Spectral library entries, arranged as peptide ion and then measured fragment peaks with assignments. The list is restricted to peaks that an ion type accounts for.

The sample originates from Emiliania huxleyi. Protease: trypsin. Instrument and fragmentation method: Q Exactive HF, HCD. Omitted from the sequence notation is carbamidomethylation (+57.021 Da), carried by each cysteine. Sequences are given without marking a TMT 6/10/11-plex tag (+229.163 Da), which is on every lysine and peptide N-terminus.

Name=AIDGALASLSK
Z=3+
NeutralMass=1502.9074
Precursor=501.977
ProductMz,Abund,Ion
230.17,0.874,cleaved tag
301.21,0.130,b1
376.28,0.454,y1
463.31,1.000,y2
529.32,0.342,b3
558.35,0.153,a4
576.39,0.111,y3
586.34,0.890,b4
629.38,0.205,a5
657.38,0.938,b5
663.42,0.115,y4
770.46,0.118,b6
Match confidence: near certain, 99%